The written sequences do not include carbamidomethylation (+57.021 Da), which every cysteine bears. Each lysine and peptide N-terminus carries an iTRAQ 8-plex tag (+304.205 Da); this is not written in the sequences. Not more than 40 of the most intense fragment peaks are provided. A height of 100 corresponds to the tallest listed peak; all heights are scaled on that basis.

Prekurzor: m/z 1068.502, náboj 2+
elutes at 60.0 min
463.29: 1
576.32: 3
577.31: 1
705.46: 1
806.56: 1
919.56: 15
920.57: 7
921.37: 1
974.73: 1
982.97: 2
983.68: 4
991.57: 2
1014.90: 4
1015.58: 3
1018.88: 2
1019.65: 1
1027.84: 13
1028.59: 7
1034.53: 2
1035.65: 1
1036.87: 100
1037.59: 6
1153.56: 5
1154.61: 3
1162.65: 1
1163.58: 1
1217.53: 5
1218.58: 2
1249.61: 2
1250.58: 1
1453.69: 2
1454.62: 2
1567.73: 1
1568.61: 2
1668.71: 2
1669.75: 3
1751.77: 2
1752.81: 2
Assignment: M[+31.9898]TNGFSGADLTEICQR (40%)
Observed mass: 2134.989 Da
Fragment assignments:
y3 463.29
y4 576.32
y4 isotope 577.31
y7 919.56
y7 isotope 920.57
b9 1217.53
b9 isotope 1218.58
y11 1249.61
y11 isotope 1250.58
y15 1668.71
y15 isotope 1669.75

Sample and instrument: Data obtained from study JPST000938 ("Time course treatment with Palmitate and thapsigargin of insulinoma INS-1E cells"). Sample source (organism): Rattus rattus. Sample details: material: INS-1E insulinoma cells; strain: INS-1E. Peptides were generated by digestion with trypsin. These are CID spectra acquired on LTQ Orbitrap Velos. Fragment masses are of low resolution, good to about 0.5 m/z.